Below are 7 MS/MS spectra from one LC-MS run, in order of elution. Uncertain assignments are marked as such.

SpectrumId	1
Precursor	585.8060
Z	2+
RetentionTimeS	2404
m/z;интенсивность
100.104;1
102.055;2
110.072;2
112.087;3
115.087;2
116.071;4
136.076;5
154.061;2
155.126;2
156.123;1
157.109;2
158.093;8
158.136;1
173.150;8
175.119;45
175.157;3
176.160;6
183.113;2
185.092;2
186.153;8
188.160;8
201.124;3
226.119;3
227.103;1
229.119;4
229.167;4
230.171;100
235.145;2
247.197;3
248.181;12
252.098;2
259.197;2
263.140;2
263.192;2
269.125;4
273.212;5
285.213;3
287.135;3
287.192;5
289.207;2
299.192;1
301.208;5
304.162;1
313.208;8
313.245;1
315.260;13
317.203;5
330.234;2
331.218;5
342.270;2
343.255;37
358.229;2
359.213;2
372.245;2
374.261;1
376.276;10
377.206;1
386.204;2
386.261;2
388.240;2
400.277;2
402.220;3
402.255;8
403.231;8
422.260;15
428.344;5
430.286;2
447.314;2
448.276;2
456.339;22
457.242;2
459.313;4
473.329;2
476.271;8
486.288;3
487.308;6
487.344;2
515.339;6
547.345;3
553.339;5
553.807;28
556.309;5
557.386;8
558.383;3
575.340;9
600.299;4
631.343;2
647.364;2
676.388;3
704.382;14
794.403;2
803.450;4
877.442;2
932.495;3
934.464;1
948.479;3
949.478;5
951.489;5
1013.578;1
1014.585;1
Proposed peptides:
1) (+229.16)-M(+15.99)YVEVER (leaning, 75%)
Observed mass: 1169.597 Da
Assigned peaks: 102.06 E immonium, 112.09 R-NH3 immonium, 136.08 Y immonium, 157.11 y1-H2O, 158.09 y1-NH3, 175.12 y1, 230.17 whole tag, 287.14 y2-NH3, 304.16 y2, 377.21 b1, 386.20 y3-NH3, 403.23 y3, 476.27 b2-CH4SO, 553.81 precursor-CH4SO^2, 575.34 b3-CH4SO, 631.34 y5, 704.38 b4-CH4SO, 794.40 y6, 803.45 b5-CH4SO, 932.50 b6-CH4SO

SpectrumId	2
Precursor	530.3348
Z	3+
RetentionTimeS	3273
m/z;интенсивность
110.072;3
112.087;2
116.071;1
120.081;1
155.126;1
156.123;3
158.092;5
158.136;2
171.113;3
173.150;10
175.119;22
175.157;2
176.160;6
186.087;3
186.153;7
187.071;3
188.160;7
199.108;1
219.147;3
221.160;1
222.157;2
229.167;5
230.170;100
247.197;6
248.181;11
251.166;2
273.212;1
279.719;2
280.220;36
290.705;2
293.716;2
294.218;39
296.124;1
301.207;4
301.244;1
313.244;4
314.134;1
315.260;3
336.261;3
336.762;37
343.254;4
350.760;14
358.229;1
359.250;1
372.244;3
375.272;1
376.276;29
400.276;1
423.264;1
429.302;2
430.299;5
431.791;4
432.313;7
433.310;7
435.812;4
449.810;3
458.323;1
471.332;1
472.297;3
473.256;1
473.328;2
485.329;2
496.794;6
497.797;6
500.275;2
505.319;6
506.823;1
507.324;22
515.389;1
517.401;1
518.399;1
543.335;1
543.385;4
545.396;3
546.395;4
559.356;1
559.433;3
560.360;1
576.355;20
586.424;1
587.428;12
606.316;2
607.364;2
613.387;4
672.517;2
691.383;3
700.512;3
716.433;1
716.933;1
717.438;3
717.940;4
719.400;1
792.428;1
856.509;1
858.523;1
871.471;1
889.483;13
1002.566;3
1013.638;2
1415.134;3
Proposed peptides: none found
Observed mass: 1587.983 Da

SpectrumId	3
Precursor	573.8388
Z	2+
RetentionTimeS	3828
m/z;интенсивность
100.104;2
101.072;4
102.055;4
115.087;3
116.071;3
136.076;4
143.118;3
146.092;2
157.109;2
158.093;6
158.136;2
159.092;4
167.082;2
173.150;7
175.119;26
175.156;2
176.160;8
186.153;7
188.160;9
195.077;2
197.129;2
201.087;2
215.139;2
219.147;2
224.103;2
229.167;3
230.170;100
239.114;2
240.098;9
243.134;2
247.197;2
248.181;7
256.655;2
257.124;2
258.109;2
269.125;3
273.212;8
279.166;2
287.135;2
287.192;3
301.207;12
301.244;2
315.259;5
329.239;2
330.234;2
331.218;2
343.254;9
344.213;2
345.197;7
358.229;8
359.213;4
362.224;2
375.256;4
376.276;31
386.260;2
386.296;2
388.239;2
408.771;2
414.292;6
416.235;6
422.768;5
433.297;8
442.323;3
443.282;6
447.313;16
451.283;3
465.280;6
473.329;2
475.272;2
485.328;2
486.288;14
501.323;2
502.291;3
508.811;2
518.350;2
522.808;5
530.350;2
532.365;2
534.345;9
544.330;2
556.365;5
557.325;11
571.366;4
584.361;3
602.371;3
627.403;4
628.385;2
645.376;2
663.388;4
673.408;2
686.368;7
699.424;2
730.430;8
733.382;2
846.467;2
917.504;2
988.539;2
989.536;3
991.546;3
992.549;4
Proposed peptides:
1) (+229.16)-ALSTAGLER (fairly confident, 90%)
Molecular formula: C46[13C]4H88N13[15N]O16
Calculated mass: 1145.6607 Da
Intensity explained: 35%
Observed mass: 1145.663 Da
Assigned peaks: 102.06 E immonium, 157.11 y1-H2O, 158.09 y1-NH3, 175.12 y1, 230.17 whole tag, 273.21 a1, 287.14 y2-NH3, 301.21 b1, 386.30 a2, 414.29 b2, 473.33 a3, 501.32 b3, 584.36 b4-H2O, 602.37 b4, 673.41 b5, 730.43 b6, 733.38 y7, 846.47 y8
Further peaks fit a co-eluting peptide: (+229.16)-QQAEQQLESAK(+229.16)/3 at m/z 573.32, with 376.28 y1, 447.31 y2, 486.29 b2, 534.35 y3, 557.33 b3, 663.39 y4, 686.37 b4

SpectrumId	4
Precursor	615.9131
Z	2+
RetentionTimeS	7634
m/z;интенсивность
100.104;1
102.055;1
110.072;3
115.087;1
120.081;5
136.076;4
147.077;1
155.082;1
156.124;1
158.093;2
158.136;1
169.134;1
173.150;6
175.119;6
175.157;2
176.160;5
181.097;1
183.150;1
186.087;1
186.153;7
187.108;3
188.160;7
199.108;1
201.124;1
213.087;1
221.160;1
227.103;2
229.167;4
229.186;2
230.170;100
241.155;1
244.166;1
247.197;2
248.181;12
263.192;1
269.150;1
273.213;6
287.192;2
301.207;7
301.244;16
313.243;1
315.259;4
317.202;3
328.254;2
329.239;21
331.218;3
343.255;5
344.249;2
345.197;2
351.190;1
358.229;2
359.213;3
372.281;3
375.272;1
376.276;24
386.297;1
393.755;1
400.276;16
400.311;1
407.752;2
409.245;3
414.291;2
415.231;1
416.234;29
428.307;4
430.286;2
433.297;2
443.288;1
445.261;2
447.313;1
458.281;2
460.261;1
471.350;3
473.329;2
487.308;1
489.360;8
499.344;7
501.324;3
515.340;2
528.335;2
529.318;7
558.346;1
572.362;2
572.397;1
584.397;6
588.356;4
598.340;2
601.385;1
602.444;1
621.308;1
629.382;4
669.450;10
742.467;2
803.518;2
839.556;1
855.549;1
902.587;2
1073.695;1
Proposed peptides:
1) (+229.16)-VVSNILK(+229.16) (tentative, 40%)
2) (+229.16)-VVSNIIK(+229.16) (tentative, 40%)
Observed mass: 1229.812 Da
Assigned peaks for the first candidate: 230.17 whole tag, 301.24 a1, 329.24 b1, 376.28 y1, 393.76 y5-NH3^2, 400.31 a2, 428.31 b2, 443.29 y6-NH3^2, 471.35 y2-H2O, 489.36 y2, 515.34 b3, 601.39 a4, 602.44 y3, 629.38 b4, 742.47 b5, 803.52 y5, 855.55 b6, 902.59 y6

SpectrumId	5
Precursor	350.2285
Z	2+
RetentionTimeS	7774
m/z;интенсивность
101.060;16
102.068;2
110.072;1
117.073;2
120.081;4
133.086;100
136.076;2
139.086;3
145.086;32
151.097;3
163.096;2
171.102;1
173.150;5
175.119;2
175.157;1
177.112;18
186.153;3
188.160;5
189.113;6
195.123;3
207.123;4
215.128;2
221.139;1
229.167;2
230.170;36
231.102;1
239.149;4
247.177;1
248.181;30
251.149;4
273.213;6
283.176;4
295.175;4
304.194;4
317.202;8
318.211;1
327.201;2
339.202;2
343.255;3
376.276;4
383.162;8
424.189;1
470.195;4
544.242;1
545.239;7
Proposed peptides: no peptide assigned
Observed mass: 698.442 Da

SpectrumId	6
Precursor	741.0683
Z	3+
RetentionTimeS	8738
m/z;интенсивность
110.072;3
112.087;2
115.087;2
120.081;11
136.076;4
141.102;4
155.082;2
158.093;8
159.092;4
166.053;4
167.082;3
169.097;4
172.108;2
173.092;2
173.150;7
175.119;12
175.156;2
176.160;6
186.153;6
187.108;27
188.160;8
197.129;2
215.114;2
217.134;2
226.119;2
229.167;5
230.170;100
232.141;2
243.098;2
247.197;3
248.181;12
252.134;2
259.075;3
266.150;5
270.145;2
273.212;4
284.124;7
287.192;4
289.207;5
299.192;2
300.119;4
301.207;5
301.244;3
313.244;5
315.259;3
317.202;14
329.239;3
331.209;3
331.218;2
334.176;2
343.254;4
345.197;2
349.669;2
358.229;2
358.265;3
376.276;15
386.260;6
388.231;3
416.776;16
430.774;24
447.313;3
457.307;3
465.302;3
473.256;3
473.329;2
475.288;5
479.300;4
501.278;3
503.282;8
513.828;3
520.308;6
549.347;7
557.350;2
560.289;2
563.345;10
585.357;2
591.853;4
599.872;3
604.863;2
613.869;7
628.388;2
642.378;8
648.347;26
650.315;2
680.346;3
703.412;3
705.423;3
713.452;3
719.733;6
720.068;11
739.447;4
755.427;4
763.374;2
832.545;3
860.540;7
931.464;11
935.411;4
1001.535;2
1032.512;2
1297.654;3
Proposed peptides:
1) (+229.16)-SWK(+229.16)PPATPADFSM(+15.99)VGR (fairly confident, 95%)
Molecular formula: C95[13C]8H159N23[15N]2O27S
Calculated mass: 2220.1767 Da
Intensity explained: 53%
From protein: Gelsolin with villin headpeace (EMIHUDRAFT_417468, R1DUQ5)
Observed mass: 2220.183 Da
Assigned peaks: 112.09 R-NH3 immonium, 120.08 F immonium, 158.09 y1-NH3, 159.09 W immonium, 175.12 y1, 215.11 y2-NH3, 230.17 whole tag, 232.14 y2, 252.13 internal-PAT-H2O, 266.15 internal-PPA, 270.15 internal-PAT, 284.12 internal-PAD, 289.21 a1, 317.20 b1, 331.21 y3, 430.77 b3^2, 475.29 a2, 479.30 b4^2, 501.28 y5-CH4SO, 503.28 b2, 563.35 b6^2, 604.86 b7-H2O^2, 613.87 b7^2, 648.35 y6-CH4SO, 719.73 precursor-CH4SO^3, 720.07 precursor-CH4SO^3 iso1, 755.43 b10^2, 763.37 y7-CH4SO, 832.55 a3, 860.54 b3, 931.46 y9-CH4SO, 1032.51 y10-CH4SO, 1297.65 y13-CH4SO

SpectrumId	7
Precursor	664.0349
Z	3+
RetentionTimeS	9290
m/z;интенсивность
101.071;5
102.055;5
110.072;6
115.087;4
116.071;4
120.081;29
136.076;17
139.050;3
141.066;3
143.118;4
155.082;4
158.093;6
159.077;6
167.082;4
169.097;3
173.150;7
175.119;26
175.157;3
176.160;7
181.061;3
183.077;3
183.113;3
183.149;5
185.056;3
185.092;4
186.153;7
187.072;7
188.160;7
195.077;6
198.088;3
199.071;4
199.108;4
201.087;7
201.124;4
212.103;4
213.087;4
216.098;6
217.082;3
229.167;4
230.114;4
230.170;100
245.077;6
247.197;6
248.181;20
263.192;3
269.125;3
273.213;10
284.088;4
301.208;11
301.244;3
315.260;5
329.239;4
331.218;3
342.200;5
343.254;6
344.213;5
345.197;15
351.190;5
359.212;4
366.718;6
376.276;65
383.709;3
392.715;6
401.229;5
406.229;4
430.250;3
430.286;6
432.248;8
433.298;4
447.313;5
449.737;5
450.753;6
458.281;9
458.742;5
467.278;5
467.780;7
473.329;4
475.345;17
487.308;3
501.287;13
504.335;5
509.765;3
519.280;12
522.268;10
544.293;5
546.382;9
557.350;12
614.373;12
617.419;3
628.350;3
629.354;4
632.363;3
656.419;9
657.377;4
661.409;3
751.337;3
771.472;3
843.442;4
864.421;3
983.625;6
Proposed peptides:
1) (+229.16)-EAALSQAADEASAAVK(+229.16) (fairly confident, 90%)
Molecular formula: C79[13C]8H146N20[15N]2O30
Calculated mass: 1989.0784 Da
Intensity explained: 32%
From protein: Uncharacterized protein (EHUX00137_LOCUS27617, A0A7S3SV95)
Observed mass: 1989.083 Da
Assigned peaks: 101.07 Q immonium, 102.06 E immonium, 230.17 whole tag, 331.22 a1, 344.21 y5-NH3^2, 359.21 b1, 376.28 y1, 430.25 b2, 475.35 y2, 501.29 b3, 546.38 y3, 614.37 b4, 617.42 y4

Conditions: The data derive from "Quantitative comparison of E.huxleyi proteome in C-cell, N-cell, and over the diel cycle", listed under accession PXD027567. The sample was obtained from Emiliania huxleyi. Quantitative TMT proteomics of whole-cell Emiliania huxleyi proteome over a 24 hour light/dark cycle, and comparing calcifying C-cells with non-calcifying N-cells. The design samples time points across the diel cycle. The proteins had been digested by trypsin. Instrument: Q Exactive HF; fragmentation: HCD.